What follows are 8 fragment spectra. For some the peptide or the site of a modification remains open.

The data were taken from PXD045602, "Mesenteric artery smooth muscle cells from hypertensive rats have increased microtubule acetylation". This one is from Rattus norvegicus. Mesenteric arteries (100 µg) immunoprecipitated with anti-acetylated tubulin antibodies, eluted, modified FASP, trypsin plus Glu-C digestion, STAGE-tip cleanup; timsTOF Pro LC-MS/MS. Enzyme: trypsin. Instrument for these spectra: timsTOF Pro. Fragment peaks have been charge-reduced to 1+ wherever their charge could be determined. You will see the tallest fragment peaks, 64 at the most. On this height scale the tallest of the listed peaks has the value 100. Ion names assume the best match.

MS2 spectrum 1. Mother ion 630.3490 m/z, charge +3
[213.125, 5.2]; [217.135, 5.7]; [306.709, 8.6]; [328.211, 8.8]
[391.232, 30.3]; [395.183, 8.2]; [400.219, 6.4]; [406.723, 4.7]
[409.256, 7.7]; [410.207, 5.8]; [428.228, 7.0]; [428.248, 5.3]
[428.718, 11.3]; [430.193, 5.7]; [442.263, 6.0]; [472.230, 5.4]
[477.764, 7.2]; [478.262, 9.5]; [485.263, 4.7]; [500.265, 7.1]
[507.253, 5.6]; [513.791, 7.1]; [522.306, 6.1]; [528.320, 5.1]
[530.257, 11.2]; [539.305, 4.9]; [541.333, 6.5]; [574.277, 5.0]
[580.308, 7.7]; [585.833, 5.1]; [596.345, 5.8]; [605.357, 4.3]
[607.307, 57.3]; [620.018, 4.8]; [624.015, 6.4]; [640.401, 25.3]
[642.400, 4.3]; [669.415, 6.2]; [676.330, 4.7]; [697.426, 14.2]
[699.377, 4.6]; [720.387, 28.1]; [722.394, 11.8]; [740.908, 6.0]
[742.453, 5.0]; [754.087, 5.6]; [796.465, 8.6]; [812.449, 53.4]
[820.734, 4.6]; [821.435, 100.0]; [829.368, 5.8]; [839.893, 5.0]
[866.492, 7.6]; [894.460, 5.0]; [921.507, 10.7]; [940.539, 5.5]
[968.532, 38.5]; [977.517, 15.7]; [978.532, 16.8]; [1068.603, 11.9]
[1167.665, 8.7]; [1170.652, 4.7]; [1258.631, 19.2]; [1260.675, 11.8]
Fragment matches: y_7 = 821.435 | y_5 = 607.307 | b_8 = 812.449 | b_10 = 968.532 | y_3 = 391.232 | y_6 = 720.387 | b_6 = 640.401 | y_9 = 977.517 | b_7 = 697.426 | y_14-NH3^2+ = 722.394 | b_5 = 541.333 | precursor-H2O^3+ = 624.015 | a_10 = 940.539 | b_4 = 428.248 | b_8^2+ = 406.723
Candidate: GKEILVGDVGVTITDPFK selected as M+1
Chance of being right: 99%

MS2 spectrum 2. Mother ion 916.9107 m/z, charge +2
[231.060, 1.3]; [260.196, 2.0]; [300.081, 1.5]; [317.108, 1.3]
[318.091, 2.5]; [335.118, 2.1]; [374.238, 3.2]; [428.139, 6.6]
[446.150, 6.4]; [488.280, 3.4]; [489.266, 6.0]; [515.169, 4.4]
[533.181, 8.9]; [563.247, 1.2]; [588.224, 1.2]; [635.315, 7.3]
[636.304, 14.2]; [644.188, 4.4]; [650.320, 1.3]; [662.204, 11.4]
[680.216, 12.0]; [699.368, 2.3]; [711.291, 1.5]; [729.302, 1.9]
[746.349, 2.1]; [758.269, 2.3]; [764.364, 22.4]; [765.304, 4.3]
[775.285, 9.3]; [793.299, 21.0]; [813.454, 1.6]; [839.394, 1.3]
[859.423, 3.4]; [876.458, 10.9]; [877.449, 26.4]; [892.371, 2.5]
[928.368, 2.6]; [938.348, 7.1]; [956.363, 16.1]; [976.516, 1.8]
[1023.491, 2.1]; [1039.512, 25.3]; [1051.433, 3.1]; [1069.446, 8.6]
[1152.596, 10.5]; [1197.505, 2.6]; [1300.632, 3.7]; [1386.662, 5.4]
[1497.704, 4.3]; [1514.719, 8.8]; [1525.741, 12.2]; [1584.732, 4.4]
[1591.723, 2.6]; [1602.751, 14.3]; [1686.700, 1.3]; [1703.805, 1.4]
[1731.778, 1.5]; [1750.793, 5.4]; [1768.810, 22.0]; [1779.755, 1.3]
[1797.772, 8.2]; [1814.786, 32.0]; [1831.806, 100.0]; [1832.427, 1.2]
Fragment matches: y_8 = 1039.512 | y_7 = 876.458 | y_5 = 635.315 | b_4-NH3 = 428.139 | b_5-NH3 = 515.169 | y_4 = 488.280 | y_7-NH3 = 859.423 | y_3 = 374.238 | y_6-NH3 = 746.349 | y_2 = 260.196 | b_3-NH3 = 300.081 | b_3 = 317.108 | b_14 = 1686.700
Candidate: DNSQSM(diox)VYLQM(ox)NNLK
Chance of being right: 40%

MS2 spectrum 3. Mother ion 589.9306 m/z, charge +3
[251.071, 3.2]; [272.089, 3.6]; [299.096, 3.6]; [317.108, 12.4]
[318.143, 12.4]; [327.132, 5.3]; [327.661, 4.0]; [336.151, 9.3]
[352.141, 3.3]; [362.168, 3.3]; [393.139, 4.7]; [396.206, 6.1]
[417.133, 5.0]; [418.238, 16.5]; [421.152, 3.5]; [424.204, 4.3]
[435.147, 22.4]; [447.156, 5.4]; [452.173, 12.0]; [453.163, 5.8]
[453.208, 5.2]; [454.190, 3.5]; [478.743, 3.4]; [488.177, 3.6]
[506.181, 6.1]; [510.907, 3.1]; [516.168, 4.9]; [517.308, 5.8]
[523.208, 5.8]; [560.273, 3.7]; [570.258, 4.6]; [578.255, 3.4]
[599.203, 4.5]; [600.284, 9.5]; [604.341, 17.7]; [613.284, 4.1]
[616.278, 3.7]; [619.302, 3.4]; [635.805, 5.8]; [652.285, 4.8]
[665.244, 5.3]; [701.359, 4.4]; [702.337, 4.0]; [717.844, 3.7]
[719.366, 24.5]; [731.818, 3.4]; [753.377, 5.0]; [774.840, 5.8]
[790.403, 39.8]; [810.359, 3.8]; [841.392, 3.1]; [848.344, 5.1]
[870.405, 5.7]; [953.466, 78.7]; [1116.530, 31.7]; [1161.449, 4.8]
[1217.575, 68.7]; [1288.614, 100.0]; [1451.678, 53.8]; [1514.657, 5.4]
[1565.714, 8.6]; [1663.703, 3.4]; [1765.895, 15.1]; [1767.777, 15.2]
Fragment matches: y_11 = 1288.614 | y_8 = 953.466 | y_10 = 1217.575 | y_7 = 790.403 | y_9 = 1116.530 | y_6 = 719.366 | y_5 = 604.341 | y_3 = 418.238 | precursor = 1767.777 | y_10-H2O^2+ = 600.284 | y_4 = 517.308 | y_11-H2O^2+ = 635.805 | int. YY = 327.132 | int. YND = 393.139 | y_6-H2O = 701.359
Candidate: SYNDATYYADSVKDR
Chance of being right: 75%

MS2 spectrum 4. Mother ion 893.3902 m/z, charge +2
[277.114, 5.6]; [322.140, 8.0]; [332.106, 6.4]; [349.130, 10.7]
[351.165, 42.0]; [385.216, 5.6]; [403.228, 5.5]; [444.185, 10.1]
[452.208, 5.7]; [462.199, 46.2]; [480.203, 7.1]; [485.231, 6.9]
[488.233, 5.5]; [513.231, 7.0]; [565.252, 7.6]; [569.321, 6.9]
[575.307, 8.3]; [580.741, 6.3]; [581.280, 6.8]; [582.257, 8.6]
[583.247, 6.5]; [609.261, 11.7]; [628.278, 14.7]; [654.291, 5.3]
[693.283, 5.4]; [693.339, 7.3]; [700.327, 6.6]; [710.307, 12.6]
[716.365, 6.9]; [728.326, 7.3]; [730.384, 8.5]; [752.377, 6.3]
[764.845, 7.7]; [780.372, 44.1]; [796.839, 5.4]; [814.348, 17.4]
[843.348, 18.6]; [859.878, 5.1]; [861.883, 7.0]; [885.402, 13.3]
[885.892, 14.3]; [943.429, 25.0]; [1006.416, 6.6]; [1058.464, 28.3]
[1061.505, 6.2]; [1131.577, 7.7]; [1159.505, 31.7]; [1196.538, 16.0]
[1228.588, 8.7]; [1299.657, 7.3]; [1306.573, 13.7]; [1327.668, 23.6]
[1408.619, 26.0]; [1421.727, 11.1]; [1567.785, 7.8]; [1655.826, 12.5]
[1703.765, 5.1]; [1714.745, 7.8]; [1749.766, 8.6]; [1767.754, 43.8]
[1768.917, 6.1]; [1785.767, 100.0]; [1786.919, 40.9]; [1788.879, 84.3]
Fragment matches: precursor = 1785.767 | b_5-H2O = 462.199 | y_6 = 780.372 | y_9 = 1159.505 | y_8 = 1058.464 | y_7 = 943.429 | b_8 = 843.348 | y_13^2+ = 814.348 | y_10 = 1306.573 | b_7-H2O = 710.307 | b_6-H2O = 609.261 | int. GYT = 322.140 | y_14 = 1714.745 | b_7 = 728.326 | y_5 = 693.339 | b_5 = 480.203 | int. YTFT = 513.231 | b_9 = 1006.416 | a_7 = 700.327
Candidate: ASGYTFTDYSM(ox)NWVK
Chance of being right: 65%
Competing matches: ASGYTFTDYSMNW(ox)VK [10%]

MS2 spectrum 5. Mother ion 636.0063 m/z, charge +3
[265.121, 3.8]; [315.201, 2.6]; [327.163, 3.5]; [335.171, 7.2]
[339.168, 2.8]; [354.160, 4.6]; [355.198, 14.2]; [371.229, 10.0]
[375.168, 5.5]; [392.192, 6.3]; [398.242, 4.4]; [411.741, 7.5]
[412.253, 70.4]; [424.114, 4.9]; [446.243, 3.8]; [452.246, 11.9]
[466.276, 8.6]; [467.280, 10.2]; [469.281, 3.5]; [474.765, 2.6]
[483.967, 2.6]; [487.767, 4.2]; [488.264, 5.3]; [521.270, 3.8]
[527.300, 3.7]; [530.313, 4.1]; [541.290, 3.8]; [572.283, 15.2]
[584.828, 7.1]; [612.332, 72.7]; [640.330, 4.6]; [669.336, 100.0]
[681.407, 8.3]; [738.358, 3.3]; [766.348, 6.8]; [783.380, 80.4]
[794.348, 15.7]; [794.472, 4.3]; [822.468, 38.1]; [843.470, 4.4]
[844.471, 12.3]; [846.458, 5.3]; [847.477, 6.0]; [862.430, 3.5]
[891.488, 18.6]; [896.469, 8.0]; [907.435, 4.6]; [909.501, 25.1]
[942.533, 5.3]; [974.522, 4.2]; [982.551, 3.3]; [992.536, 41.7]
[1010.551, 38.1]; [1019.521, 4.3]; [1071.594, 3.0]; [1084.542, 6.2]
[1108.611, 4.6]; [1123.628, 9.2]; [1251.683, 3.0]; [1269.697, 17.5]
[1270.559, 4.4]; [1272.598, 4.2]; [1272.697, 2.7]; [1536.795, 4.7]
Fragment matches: no assignments
Candidate: unknown

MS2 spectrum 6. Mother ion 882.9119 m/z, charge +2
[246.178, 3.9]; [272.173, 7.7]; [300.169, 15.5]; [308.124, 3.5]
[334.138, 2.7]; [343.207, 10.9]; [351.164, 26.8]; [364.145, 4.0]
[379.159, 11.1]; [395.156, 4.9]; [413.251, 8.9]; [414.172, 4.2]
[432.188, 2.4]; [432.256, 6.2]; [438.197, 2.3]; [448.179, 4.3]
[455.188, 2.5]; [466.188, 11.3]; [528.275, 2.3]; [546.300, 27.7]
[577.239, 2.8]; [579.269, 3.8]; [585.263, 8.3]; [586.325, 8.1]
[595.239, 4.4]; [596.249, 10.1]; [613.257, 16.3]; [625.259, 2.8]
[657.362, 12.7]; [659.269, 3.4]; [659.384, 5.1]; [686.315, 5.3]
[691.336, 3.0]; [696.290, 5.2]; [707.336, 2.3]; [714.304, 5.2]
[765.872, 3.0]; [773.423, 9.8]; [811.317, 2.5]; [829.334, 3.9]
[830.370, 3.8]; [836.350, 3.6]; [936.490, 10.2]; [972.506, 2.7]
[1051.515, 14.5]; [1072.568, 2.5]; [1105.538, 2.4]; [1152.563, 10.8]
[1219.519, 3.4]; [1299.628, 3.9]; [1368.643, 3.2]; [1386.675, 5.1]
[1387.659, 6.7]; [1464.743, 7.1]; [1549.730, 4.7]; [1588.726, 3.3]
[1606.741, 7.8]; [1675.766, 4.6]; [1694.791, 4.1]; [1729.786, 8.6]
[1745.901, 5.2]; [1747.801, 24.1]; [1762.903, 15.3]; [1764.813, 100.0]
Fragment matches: precursor = 1764.813 | a_4 = 351.164 | b_6 = 613.257 | y_5-NH3 = 657.362 | b_5 = 466.188 | b_4 = 379.159 | y_9 = 1152.563 | a_6 = 585.263 | y_13 = 1606.741 | y_3 = 432.256 | y_11 = 1386.675 | int. SGYS = 395.156 | y_12 = 1549.730 | y_14-H2O = 1675.766 | b_6-H2O = 595.239 | b_5-H2O = 448.179 | y_2 = 246.178 | y_10 = 1299.628 | int. SGY = 308.124 | y_13-H2O = 1588.726 | y_11-H2O = 1368.643 | int. GYSF = 455.188 | a_5 = 438.197
Candidate: ASGYSFAEYDIEWVK
Chance of being right: 75%

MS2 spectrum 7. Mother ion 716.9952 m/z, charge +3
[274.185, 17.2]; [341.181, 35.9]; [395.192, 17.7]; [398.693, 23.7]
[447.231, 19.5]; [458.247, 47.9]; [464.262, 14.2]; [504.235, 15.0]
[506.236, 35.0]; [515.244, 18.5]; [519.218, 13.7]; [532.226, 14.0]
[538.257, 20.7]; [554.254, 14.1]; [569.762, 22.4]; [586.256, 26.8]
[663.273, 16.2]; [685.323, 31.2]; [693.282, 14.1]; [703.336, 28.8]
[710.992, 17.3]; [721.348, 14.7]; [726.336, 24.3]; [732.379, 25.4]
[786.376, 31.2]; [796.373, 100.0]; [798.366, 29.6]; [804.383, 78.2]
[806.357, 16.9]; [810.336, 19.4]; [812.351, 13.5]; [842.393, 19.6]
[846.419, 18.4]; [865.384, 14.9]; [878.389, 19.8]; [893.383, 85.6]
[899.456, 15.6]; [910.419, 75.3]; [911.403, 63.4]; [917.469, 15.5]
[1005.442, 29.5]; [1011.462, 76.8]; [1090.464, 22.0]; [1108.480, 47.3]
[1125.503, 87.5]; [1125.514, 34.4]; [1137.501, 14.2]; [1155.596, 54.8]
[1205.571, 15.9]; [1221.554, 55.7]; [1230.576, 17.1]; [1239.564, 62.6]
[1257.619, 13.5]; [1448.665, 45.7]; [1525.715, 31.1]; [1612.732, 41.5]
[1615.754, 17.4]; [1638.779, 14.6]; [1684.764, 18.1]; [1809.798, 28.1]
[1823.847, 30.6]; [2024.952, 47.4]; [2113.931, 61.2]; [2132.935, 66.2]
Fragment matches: no assignments
Candidate: no peptide assigned

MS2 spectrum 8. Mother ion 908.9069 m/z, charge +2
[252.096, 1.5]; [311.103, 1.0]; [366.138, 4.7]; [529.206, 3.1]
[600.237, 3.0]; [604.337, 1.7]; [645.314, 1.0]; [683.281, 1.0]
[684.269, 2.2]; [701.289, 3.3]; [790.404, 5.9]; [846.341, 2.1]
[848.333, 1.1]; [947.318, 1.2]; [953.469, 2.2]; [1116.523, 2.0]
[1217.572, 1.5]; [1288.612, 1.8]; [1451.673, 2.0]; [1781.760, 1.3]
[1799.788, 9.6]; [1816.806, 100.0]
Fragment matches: precursor = 1816.806 | y_7 = 790.404 | b_6 = 701.289 | b_5 = 600.237 | y_8 = 953.469 | b_7-H2O = 846.341 | y_9 = 1116.523 | y_12 = 1451.673 | y_11 = 1288.612 | y_5 = 604.337 | y_10 = 1217.572 | b_6-H2O = 683.281
Candidate: SYN(deam)YATYYADSVKDR
Chance of being right: 70%
Competing matches: SYNYATYYADSVKDR selected as M+1 [20%]